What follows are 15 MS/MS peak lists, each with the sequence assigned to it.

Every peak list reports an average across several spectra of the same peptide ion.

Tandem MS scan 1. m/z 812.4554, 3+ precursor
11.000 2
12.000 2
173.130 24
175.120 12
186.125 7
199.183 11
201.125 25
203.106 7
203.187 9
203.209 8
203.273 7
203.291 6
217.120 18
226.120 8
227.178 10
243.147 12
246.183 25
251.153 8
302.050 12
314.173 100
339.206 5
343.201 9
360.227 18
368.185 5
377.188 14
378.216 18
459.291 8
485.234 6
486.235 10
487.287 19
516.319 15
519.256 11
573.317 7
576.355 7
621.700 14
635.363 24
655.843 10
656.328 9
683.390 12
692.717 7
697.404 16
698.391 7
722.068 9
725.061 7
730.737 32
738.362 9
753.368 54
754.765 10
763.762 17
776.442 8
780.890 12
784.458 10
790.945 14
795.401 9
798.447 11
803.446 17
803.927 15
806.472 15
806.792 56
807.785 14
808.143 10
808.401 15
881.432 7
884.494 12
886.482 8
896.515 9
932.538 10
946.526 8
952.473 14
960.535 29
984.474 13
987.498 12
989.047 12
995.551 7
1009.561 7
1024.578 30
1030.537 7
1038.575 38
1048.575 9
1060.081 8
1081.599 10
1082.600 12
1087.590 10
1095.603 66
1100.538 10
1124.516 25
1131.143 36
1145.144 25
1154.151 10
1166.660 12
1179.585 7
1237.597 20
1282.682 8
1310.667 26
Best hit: SLVTGDRVVWRPGKPAAEGVNVK
P(correct): 0.90
Protein: Small ribosomal subunit biogenesis GTPase RsgA (rsgA, P39286)
Protein's organism: Escherichia coli
Ion assignments: 1095.603 = b21²⁺ | 806.792 = precursor-NH3³⁺ | 1038.575 = b20²⁺ | 960.535 = b18²⁺ | 246.183 = y2 | 201.125 = b2 | 1145.144 = b22²⁺ | 635.363 = b11²⁺ | 173.130 = a2 | 360.227 = y3 | 516.319 = y5 | 884.494 = y9 | 989.047 = b19²⁺ | 1166.660 = y12 | 343.201 = y3-NH3 | 776.442 = b14²⁺ | 459.291 = y4 | 1060.081 = y20-NH3²⁺ | 698.391 = y7-H2O | 995.551 = y10-NH3 | 1009.561 = y19-NH3²⁺

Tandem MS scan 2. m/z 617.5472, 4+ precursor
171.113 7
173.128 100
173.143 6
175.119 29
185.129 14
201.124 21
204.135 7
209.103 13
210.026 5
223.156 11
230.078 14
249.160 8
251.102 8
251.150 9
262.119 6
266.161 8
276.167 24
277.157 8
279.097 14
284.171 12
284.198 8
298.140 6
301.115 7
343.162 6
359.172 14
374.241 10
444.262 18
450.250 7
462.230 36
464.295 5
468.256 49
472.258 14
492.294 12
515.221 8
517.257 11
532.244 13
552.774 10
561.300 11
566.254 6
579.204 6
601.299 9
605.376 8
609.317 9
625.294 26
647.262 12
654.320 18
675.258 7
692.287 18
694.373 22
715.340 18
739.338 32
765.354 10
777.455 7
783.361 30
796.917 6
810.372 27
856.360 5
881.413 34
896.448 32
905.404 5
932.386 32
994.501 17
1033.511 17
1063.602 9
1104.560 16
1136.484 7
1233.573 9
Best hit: SLERDN[Deamidated]C[Carbamidomethyl]GFGLIAHIEGEPSHK
P(correct): 0.99
Protein: Glutamate synthase [NADPH] large chain (gltB, P09831)
Protein's organism: Escherichia coli
Ion assignments: 173.128 = a2 | 468.256 = y4 | 896.448 = y8 | 783.361 = y7 | 694.373 = y13²⁺ | 201.124 = b2 | 654.320 = y6 | 1033.511 = y9 | 284.171 = y2 | 517.257 = y9²⁺ | 765.354 = y7-H2O | 552.774 = y10²⁺ | 609.317 = y11²⁺ | 601.299 = b5 | 284.198 = int. GLI | 266.161 = y2-H2O | 450.250 = y4-H2O | 262.119 = int. GFG

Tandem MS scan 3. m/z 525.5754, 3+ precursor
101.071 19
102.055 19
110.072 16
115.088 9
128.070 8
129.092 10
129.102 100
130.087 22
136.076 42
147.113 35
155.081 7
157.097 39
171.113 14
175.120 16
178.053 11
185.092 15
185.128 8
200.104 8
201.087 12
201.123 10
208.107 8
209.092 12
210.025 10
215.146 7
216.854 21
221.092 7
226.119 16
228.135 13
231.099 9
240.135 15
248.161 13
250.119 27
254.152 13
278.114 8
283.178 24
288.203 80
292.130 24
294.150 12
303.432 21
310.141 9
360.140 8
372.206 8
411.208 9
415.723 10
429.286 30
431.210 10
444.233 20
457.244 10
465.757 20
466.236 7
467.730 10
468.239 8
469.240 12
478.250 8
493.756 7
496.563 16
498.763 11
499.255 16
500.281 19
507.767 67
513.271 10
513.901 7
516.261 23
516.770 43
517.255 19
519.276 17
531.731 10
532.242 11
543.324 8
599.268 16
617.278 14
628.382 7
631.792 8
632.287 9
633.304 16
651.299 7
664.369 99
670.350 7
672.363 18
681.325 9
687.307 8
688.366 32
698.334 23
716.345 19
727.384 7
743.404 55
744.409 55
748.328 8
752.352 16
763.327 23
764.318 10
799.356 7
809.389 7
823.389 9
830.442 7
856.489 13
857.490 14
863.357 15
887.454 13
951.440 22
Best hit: SPQSLAQDDTTHM[Oxidation]K
P(correct): 0.90
Protein: Hydroxamate siderophore receptor FhuE (fhuE, P16869)
Protein's organism: Escherichia coli
Ion assignments: 129.102 = y1-H2O | 157.097 = a2 | 147.113 = y1 | 130.087 = y1-NH3 | 101.071 = Imm-Q | 496.563 = y13³⁺ | 633.304 = y5 | 110.072 = Imm-H | 863.357 = y7 | 185.092 = b2 | 294.150 = y2 | 532.242 = y9²⁺ 13C | 431.210 = y3 | 531.731 = y9²⁺ | 513.271 = b5 | 632.287 = b12-H2O²⁺ | 748.328 = y6 | 631.792 = y11²⁺ | 687.307 = y12-NH3²⁺ | 799.356 = y7-CH4SO | 809.389 = b8-H2O

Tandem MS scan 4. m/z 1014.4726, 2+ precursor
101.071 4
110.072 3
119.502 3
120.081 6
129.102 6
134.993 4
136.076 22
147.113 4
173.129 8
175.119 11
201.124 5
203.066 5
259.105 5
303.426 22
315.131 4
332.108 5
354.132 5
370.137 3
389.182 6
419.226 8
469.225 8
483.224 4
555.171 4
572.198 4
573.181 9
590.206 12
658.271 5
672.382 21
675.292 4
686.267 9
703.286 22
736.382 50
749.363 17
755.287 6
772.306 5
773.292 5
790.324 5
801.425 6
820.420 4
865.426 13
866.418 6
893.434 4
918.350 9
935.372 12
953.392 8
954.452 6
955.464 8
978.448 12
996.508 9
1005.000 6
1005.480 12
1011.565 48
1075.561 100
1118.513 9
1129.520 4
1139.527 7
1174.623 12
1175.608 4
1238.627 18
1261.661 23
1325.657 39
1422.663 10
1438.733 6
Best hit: SDESGNISYPIEPGIFM[Oxidation]R
P(correct): 0.99
Ion assignments: 1075.561 = y9 | 736.382 = y6 | 1011.565 = y9-CH4SO | 1325.657 = y11 | 1261.661 = y11-CH4SO | 136.076 = Imm-Y | 703.286 = b7 | 672.382 = y6-CH4SO | 1238.627 = y10 | 865.426 = y7 | 935.372 = b9-H2O | 1174.623 = y10-CH4SO | 590.206 = b6 | 175.119 = y1 | 573.181 = b6-NH3 | 686.267 = b7-NH3 | 953.392 = b9 | 173.129 = int. IS-CO | 469.225 = y3 | 866.418 = y7 13C | 1438.733 = y12 | 120.081 = Imm-F | 801.425 = y7-CH4SO | 332.108 = b3 | 201.124 = int. IS | 259.105 = int. SGN | 790.324 = b8 | 203.066 = b2 | 772.306 = b8-H2O | 773.292 = b8-NH3 | 1175.608 = y10-CH4SO 13C | 675.292 = a7 | 572.198 = b6-H2O

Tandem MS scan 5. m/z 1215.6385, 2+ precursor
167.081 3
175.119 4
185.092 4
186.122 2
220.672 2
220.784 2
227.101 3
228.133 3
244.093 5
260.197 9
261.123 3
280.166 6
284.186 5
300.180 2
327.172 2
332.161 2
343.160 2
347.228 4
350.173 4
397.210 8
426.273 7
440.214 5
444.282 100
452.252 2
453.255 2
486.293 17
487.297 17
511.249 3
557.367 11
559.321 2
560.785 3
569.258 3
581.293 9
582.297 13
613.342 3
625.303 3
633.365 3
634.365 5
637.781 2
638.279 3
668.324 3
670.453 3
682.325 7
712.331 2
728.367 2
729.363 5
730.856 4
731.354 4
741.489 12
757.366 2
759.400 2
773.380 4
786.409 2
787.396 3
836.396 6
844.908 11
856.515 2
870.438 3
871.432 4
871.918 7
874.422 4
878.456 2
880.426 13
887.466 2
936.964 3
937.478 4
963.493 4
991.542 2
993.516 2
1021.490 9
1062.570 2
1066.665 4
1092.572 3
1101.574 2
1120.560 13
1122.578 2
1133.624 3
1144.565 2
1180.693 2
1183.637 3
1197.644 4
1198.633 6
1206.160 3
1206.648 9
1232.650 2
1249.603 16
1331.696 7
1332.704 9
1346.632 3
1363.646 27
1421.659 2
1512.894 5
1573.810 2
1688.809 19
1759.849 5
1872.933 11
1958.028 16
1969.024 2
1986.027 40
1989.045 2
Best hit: RINTQC[Carbamidomethyl]TFVEN[Deamidated]PLDALIPSLK
P(correct): 0.99
Protein: Histidine-binding periplasmic protein (hisJ, P0AEU0)
Protein's organism: Escherichia coli
Ion assignments: 444.282 = y4 | 1249.603 = b10 | 1120.560 = b9 | 741.489 = y7 | 557.367 = y5 | 260.197 = y2 | 1021.490 = b8 | 397.210 = int. PLDA | 426.273 = y4-H2O | 871.918 = b15-H2O²⁺ | 836.396 = b14-H2O²⁺ | 773.380 = b6 | 874.422 = b7 | 347.228 = y3 | 625.303 = b10²⁺ | 613.342 = b5 | 1092.572 = a9 | 670.453 = y6 | 856.515 = y8

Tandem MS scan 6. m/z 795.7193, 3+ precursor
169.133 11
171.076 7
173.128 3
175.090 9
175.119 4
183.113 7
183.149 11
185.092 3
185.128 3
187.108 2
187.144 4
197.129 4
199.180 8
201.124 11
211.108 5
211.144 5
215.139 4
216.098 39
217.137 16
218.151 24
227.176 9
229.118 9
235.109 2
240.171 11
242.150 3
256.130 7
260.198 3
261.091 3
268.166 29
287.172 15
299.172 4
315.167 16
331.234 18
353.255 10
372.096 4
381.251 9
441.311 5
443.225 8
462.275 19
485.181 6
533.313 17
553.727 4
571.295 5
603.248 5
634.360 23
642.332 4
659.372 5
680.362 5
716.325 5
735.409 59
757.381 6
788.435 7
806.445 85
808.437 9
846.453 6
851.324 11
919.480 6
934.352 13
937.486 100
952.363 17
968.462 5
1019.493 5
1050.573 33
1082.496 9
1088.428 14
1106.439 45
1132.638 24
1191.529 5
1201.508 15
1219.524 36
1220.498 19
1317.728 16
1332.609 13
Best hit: SGAVQC[Carbamidomethyl]GFC[Carbamidomethyl]TPGLIMATTAMLAK
P(correct): 0.99
Protein: Putative xanthine dehydrogenase iron-sulfur-binding subunit XdhC (xdhC, Q46801)
Protein's organism: Escherichia coli
Ion assignments: 937.486 = y9 | 806.445 = y8 | 735.409 = y7 | 216.098 = b3 | 1050.573 = y10 | 268.166 = int. PGL | 218.151 = y2 | 634.360 = y6 | 462.275 = y4 | 331.234 = y3 | 533.313 = y5 | 315.167 = b4 | 1317.728 = y13 | 287.172 = a4 | 201.124 = y2-NH3 | 381.251 = int. PGLI | 227.176 = int. LI | 199.180 = int. LI-CO | 443.225 = b5 | 256.130 = int. TPG | 788.435 = y8-H2O | 919.480 = y9-H2O | 659.372 = y13²⁺ | 299.172 = int. AVQ | 185.128 = int. LA

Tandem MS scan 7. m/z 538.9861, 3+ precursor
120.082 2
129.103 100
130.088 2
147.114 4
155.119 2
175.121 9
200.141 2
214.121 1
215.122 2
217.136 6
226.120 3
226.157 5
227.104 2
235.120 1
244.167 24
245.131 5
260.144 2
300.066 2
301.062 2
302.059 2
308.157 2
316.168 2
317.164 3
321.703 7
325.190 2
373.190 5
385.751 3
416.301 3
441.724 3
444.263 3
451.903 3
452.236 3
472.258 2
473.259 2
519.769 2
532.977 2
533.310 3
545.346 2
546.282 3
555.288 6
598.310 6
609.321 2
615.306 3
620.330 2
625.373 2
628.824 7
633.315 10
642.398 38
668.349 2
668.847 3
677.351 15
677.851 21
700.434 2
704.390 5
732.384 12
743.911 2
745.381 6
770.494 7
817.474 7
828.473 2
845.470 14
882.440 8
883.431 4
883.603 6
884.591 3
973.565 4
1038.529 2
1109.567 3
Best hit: RFGANSVLKPEIKR
P(correct): 0.99
Protein: Aerobic glycerol-3-phosphate dehydrogenase (glpD, P13035)
Protein's organism: Escherichia coli
Ion assignments: 642.398 = y5 | 845.470 = b8 | 732.384 = b7 | 633.315 = b6 | 175.121 = y1 | 817.474 = a8 | 770.494 = y6 | 321.703 = y5²⁺ | 704.390 = a7 | 973.565 = b9 | 533.310 = precursor-NH3³⁺ | 615.306 = b6-H2O | 546.282 = b5 | 317.164 = b6²⁺ | 416.301 = y3 | 385.751 = y6²⁺ | 120.082 = Imm-F | 545.346 = y4 | 625.373 = y5-NH3 | 308.157 = b6-H2O²⁺ | 200.141 = y3-NH3²⁺

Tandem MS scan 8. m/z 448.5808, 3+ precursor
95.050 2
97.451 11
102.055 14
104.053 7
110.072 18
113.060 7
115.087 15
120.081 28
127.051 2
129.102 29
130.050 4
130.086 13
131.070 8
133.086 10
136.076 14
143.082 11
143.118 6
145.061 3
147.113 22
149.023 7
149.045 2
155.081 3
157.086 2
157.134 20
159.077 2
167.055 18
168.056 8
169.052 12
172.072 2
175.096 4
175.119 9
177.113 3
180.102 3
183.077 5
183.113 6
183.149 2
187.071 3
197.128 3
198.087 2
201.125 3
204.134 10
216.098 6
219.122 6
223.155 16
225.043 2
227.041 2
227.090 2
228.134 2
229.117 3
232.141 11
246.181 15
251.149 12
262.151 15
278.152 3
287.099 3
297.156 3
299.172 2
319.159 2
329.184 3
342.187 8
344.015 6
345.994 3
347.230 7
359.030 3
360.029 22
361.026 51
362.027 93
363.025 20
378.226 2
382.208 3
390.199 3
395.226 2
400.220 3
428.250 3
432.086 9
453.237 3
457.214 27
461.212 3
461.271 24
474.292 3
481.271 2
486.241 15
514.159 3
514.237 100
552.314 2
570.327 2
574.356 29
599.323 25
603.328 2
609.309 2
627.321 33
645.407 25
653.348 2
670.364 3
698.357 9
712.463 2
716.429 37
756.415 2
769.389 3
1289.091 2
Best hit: RGGADGIAAIN[Deamidated]TVK
P(correct): 0.99
Protein: NAD-dependent dihydropyrimidine dehydrogenase subunit PreA (preA, P25889)
Protein's organism: Escherichia coli
Ion assignments: 514.237 = b6 | 627.321 = b7 | 129.102 = y1-H2O | 457.214 = b5 | 599.323 = b13²⁺ | 147.113 = y1 | 486.241 = a6 | 246.181 = y2 | 136.076 = b3²⁺ | 130.086 = y1-NH3 | 698.357 = b8 | 342.187 = b4 | 347.230 = y3 | 769.389 = b9 | 670.364 = a8 | 609.309 = b7-H2O

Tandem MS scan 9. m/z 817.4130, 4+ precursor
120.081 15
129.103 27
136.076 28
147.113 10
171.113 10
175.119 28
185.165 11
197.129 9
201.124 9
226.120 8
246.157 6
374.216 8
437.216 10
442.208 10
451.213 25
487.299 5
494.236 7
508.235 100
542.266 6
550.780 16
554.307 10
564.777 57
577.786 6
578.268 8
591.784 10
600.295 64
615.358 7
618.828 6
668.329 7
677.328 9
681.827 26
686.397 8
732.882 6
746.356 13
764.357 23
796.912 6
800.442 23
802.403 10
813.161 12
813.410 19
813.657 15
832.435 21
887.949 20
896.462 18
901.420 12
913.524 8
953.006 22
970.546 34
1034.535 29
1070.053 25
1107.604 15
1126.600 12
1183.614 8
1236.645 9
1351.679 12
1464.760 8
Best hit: RYEEVSHNLAYIQAQLDEHGINAQIQAR
P(correct): 0.99
Protein: Ribosomal RNA large subunit methyltransferase M (rlmM, P0ADR6)
Protein's organism: Escherichia coli
Ion assignments: 508.235 = b8²⁺ | 600.295 = b10²⁺ | 564.777 = b9²⁺ | 970.546 = y9 | 1034.535 = y18²⁺ | 136.076 = Imm-Y | 175.119 = y1 | 681.827 = b11²⁺ | 1070.053 = y19²⁺ | 451.213 = b7²⁺ | 800.442 = y7 | 764.357 = b6 | 953.006 = y17²⁺ | 832.435 = y15²⁺ | 887.949 = y16-NH3²⁺ | 813.410 = precursor-NH3⁴⁺ 13C | 896.462 = y16²⁺ | 1107.604 = y10 | 813.657 = precursor-NH3⁴⁺ 13C2 | 746.356 = b6-H2O | 1351.679 = y12 | 813.161 = precursor-NH3⁴⁺ | 901.420 = b7 | 1126.600 = y20²⁺ | 437.216 = int. EHGI | 171.113 = int. GI | 554.307 = y10²⁺ | 591.784 = b10-NH3²⁺ | 442.208 = b7-H2O²⁺ | 802.403 = b13²⁺ | 677.328 = b5 | 1236.645 = y11 | 913.524 = y8 | 1183.614 = y21²⁺ | 374.216 = y3 | 1464.760 = y13 | 686.397 = y6 | 615.358 = y5 | 618.828 = y11²⁺ | 796.912 = y14²⁺ | 732.882 = y13²⁺ | 246.157 = y2 | 487.299 = y4

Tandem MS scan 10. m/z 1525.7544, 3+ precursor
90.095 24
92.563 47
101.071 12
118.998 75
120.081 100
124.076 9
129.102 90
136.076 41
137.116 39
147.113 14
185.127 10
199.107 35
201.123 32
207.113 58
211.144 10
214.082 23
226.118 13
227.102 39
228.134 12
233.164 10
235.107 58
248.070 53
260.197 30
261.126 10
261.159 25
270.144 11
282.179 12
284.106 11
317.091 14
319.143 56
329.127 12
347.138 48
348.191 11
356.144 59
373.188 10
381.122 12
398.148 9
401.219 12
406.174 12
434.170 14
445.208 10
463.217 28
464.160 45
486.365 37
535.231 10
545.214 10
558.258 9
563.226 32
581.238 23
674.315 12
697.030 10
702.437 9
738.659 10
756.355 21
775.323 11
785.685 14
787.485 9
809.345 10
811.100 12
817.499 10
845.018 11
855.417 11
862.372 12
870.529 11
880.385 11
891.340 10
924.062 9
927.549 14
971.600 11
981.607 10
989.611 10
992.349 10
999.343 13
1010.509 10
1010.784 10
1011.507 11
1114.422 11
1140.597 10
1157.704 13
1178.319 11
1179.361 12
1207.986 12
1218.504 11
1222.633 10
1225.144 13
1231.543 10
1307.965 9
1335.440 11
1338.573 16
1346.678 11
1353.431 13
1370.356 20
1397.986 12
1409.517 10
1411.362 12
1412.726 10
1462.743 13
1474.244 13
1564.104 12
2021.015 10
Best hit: SCGVSFLDAPEEVFATVLNYLGKDPNSTKADDYTGPATDLLLK
P(correct): 0.90
Protein: Putrescine-binding periplasmic protein PotF (potF, P31133)
Protein's organism: Escherichia coli
Ion assignments: 120.081 = Imm-F | 129.102 = y1-H2O | 356.144 = int. PEE | 319.143 = a4 | 248.070 = b3 | 347.138 = b4 | 136.076 = Imm-Y | 486.365 = y4 | 563.226 = b6-H2O | 260.197 = y2 | 463.217 = int. SFLD | 581.238 = b6 | 147.113 = y1 | 434.170 = b5 | 927.549 = y9 | 226.118 = int. GPA | 406.174 = a5 | 329.127 = b4-H2O | 862.372 = b9-H2O | 1346.678 = y25-H2O²⁺ | 870.529 = y8 | 348.191 = int. SFL | 880.385 = b9 | 270.144 = int. PAT | 1010.509 = y19²⁺ | 809.345 = b8 | 702.437 = y6

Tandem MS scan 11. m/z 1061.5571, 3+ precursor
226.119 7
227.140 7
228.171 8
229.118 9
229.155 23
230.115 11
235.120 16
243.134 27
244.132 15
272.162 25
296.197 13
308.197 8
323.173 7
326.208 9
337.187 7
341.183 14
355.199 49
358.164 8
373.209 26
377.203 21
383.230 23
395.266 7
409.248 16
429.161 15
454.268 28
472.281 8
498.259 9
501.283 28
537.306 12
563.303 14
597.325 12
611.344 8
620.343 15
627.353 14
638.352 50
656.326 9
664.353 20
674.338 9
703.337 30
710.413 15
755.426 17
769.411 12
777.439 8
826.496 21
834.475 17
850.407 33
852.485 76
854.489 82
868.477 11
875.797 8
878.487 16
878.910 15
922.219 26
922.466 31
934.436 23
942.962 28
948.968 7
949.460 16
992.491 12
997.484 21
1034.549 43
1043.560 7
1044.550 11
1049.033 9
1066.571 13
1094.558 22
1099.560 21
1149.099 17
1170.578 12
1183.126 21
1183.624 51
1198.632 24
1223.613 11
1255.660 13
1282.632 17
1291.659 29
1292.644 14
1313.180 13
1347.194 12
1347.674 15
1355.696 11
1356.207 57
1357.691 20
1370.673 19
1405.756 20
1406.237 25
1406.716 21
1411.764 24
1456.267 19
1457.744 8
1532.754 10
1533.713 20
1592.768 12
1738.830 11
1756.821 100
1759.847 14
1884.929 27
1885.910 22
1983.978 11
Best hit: SALTVSDIVVTLVKPSSDFESETLTSVTEK
P(correct): 0.99
Ion assignments: 1756.821 = y16 | 1356.207 = y25²⁺ | 355.199 = b4-H2O | 942.962 = y17²⁺ | 454.268 = b5-H2O | 1884.929 = y17 | 373.209 = b4 | 1406.237 = y26²⁺ 13C | 272.162 = b3 | 1198.632 = y22²⁺ | 934.436 = y17-NH3²⁺ | 1885.910 = y17 13C | 1094.558 = y10 | 377.203 = y3 | 1099.560 = y20²⁺ | 1406.716 = y26²⁺ 13C2 | 664.353 = y6 | 1405.756 = y26²⁺ | 1370.673 = y12 | 1456.267 = y27²⁺ | 1149.099 = y21²⁺ | 878.487 = y8 | 878.910 = y16²⁺ | 1347.674 = y25-NH3²⁺ | 563.303 = y5 | 769.411 = b8-H2O | 1347.194 = y25-H2O²⁺ | 992.491 = y18²⁺ | 1738.830 = y16-H2O | 868.477 = b9-H2O | 1223.613 = y11 | 1983.978 = y18 | 1049.033 = y19²⁺ | 656.326 = b7-H2O | 674.338 = b7 | 472.281 = b5 | 777.439 = y7

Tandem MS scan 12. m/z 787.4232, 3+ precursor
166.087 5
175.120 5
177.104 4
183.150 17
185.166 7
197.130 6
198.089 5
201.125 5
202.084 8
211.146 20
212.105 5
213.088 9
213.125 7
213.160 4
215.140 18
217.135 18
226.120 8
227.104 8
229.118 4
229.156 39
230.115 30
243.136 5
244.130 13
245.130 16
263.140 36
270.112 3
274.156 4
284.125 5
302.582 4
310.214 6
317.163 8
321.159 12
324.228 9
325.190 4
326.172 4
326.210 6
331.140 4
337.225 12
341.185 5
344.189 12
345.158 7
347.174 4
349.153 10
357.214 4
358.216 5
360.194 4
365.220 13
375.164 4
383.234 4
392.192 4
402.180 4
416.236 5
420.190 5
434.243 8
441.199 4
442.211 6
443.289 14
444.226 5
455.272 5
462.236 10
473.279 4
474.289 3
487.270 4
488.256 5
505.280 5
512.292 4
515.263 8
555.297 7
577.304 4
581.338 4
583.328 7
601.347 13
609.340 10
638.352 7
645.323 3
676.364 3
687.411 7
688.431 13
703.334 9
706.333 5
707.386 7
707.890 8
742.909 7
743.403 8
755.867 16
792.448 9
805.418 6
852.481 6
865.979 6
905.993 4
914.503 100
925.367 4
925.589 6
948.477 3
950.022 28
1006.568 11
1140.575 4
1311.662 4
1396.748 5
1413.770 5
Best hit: SGGFLAPFVAPDIVWDFRLPR
P(correct): 0.99
Ion assignments: 914.503 = y15²⁺ | 950.022 = y16²⁺ | 688.431 = y5 | 601.347 = y9²⁺ | 321.159 = a4 | 1006.568 = y17²⁺ | 462.236 = b5 | 349.153 = b4 | 792.448 = y13²⁺ | 743.403 = y12²⁺ 13C | 202.084 = b3 | 515.263 = b6-H2O | 434.243 = a5 | 707.890 = y11²⁺ 13C | 707.386 = y11²⁺ | 742.909 = y12²⁺ | 865.979 = y14²⁺ | 1396.748 = y11-NH3 | 1413.770 = y11 | 175.120 = y1 | 444.226 = b5-H2O | 284.125 = int. APD | 512.292 = int. PFVAP | 326.172 = int. PDI | 331.140 = b4-H2O | 905.993 = y15-NH3²⁺

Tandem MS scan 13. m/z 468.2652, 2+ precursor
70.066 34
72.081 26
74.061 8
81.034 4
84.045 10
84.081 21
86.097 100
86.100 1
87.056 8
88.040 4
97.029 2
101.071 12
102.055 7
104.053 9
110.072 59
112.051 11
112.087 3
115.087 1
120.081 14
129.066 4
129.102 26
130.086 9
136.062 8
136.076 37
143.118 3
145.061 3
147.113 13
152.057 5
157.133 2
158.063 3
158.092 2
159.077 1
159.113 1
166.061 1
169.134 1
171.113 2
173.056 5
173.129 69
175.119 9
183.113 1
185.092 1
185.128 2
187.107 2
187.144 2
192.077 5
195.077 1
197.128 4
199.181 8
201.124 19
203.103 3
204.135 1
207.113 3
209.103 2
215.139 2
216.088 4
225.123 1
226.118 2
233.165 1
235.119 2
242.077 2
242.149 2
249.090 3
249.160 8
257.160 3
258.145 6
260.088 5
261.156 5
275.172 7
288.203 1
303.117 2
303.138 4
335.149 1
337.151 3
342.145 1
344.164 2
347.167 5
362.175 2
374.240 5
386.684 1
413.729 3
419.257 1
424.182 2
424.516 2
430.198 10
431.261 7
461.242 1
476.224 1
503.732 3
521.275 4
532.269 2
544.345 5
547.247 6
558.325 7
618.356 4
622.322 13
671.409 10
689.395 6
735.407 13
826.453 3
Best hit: SLITM[Oxidation]VQK
P(correct): 0.99
Ion assignments: 86.097 = Imm-L/I | 173.129 = a2 | 129.102 = y1-H2O | 72.081 = Imm-V | 84.081 = Imm-K-NH3 | 201.124 = b2 | 147.113 = y1 | 735.407 = y6 | 622.322 = y5 | 101.071 = Imm-Q | 84.045 = Imm-Q-NH3 | 671.409 = y6-CH4SO | 130.086 = y1-NH3 | 104.053 = Imm-M | 74.061 = Imm-T | 558.325 = y5-CH4SO | 275.172 = y2 | 258.145 = y2-NH3 | 374.240 = y3 | 521.275 = y4 | 257.160 = y2-H2O | 362.175 = int. ITM[Oxidation] | 344.164 = int. ITM[Oxidation]-H2O | 183.113 = b2-H2O | 461.242 = int. ITM[Oxidation]V | 476.224 = int. TM[Oxidation]VQ

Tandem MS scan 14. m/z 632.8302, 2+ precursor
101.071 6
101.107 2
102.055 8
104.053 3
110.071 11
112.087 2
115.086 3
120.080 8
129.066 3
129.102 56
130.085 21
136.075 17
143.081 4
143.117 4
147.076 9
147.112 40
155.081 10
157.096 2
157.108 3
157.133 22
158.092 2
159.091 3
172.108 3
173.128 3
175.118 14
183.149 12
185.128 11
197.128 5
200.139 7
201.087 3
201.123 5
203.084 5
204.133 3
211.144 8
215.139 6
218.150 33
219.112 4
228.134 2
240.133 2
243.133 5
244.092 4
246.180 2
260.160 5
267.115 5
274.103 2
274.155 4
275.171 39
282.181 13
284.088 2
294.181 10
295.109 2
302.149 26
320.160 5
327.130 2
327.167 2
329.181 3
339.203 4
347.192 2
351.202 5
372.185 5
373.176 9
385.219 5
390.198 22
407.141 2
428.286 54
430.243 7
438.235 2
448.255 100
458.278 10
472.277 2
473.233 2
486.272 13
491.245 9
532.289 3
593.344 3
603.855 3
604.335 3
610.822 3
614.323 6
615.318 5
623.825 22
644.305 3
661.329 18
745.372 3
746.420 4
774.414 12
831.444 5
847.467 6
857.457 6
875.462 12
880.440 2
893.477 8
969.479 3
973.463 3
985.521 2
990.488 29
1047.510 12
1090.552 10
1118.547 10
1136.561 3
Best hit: RVEFEITN[Deamidated]GAK
P(correct): 0.99
Protein: Cold shock-like protein CspE (cspE, P0A972)
Protein's organism: Escherichia coli
Ion assignments: 129.102 = y1-H2O | 147.112 = y1 | 275.171 = y3 | 218.150 = y2 | 990.488 = b8 | 390.198 = y4 | 623.825 = precursor-H2O²⁺ | 130.085 = y1-NH3 | 661.329 = b5 | 1047.510 = b9 | 774.414 = b6 | 875.462 = b7 | 1118.547 = b10 | 1090.552 = a10 | 491.245 = y5 | 102.055 = Imm-E | 120.080 = Imm-F | 200.139 = y2-H2O | 857.457 = b7-H2O | 847.467 = a7 | 385.219 = b3 | 372.185 = y4-H2O | 201.123 = y2-NH3 | 746.420 = a6 | 244.092 = int. N[Deamidated]GA | 604.335 = y6 | 532.289 = b4 | 973.463 = b8-NH3 | 644.305 = b5-NH3 | 473.233 = y5-H2O | 112.087 = Imm-R-NH3 | 880.440 = y8 | 101.107 = Imm-K | 438.235 = b7²⁺ | 274.103 = int. TN[Deamidated]G

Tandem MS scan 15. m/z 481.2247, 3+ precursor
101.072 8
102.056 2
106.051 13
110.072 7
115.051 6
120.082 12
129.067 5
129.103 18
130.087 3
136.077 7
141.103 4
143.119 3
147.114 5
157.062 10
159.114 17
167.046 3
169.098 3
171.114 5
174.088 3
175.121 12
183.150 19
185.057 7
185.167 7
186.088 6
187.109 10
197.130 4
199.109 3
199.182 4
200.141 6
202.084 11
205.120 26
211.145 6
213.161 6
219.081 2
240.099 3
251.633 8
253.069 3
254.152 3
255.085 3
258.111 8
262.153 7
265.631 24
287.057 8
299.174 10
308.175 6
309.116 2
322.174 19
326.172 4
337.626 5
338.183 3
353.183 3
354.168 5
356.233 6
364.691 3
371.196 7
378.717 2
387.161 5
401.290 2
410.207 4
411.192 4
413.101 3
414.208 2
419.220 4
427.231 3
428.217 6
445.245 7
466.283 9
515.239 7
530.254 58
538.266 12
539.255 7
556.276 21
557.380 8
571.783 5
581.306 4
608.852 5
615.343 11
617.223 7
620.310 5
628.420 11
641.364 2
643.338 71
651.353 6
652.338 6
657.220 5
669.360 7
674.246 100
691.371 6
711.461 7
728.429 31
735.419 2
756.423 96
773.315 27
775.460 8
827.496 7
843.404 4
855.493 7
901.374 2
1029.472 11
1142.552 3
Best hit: SN[Deamidated]PLGEDFDYRK
P(correct): 0.90
Protein: Catalase-peroxidase (katG, P13029)
Protein's organism: Escherichia coli
Ion assignments: 129.103 = y1-H2O | 120.082 = Imm-F | 1029.472 = y8 | 466.283 = y3 | 185.057 = b2-H2O | 515.239 = y8²⁺ | 136.077 = Imm-Y | 571.783 = y9²⁺ | 147.114 = y1 | 620.310 = y10²⁺ | 843.404 = y6 | 581.306 = y4 | 364.691 = y5²⁺ | 1142.552 = y9 | 130.087 = y1-NH3 | 102.056 = Imm-E

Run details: Biological source: Escherichia coli. Spectra were acquired by HCD fragmentation.